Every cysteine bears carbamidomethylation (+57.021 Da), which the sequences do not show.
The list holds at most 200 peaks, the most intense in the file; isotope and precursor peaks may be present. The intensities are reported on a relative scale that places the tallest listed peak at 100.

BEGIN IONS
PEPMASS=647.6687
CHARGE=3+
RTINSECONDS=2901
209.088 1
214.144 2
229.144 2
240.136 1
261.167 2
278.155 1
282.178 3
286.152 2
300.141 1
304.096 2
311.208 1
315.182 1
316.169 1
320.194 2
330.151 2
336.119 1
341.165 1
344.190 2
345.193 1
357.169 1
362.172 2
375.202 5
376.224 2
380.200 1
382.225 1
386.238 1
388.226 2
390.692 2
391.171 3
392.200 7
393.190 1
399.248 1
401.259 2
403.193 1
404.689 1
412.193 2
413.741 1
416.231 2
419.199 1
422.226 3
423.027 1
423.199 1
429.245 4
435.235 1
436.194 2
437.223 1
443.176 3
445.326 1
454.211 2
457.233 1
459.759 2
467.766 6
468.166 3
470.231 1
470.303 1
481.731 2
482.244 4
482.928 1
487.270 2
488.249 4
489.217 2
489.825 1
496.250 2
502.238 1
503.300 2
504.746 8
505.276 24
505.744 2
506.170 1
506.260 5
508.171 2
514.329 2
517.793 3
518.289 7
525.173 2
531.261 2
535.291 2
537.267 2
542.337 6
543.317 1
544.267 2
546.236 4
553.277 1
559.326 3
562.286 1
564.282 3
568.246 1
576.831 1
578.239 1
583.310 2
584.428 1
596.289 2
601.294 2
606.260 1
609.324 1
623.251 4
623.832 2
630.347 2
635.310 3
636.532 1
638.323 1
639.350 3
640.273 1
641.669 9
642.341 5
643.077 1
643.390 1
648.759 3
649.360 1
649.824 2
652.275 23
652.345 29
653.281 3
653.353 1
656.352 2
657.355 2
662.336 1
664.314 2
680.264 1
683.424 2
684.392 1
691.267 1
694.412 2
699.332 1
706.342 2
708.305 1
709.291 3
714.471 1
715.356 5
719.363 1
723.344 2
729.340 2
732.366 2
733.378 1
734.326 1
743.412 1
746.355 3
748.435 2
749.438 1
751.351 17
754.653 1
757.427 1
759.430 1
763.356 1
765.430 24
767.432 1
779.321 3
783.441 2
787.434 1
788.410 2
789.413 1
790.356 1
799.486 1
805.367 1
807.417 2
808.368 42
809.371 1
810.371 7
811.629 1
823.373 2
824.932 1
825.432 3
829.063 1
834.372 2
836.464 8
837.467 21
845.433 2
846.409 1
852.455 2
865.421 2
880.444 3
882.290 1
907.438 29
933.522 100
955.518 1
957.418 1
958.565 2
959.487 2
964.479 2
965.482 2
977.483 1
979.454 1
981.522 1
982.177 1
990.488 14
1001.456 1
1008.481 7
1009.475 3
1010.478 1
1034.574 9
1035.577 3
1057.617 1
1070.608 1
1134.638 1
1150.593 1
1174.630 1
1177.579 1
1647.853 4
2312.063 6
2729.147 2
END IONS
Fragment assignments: 278.155 is y2; 304.096 is DGM internal; 375.202 is FIN internal; 392.200 is y3; 404.689 is b8 2+; 487.270 is y4-H2O; 488.249 is y4-NH3; 489.217 is b5; 504.746 is b10 2+; 505.276 is y4; 517.793 is y9 2+; 542.337 is PALFI internal; 544.267 is b11-H2O 2+; 553.277 is b11 2+; 635.310 is y5-NH3; 641.669 is parent-H2O 3+; 652.275 is b6; 652.345 is y5; 653.281 is b6 isotope; 653.353 is y5 isotope; 734.326 is b7-NH3; 751.351 is b7; 765.430 is y6; 790.356 is b8-H2O; 808.368 is b8; 809.371 is b8 isotope; 836.464 is y7; 907.438 is b9; 933.522 is y8; 990.488 is b10-H2O; 1008.481 is b10; 1034.574 is y9; 1035.577 is y9 isotope
Sequence: KGDGMYVGVTPALFINMK
Posterior probability: 0.99
Alternatives: none
Elemental formula: C88H141N21O24S2
Monoisotopic mass: 1939.9900 Da
Mass error: -2.9 ppm
Intensity explained: 56%
Cleavages seen: 12 of 17
Protein: Outer membrane protein beta-barrel domain-containing protein (SAMN05444388_101417, O30488)
Protein positions: 132-149
Organism: Flavobacterium johnsoniae
Observed mass: 1939.984 Da
Peptide ends: one end was not made by the enzyme

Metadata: The sample comes from Flavobacterium johnsoniae. The digestion used trypsin. Spectrometer: timsTOF Pro.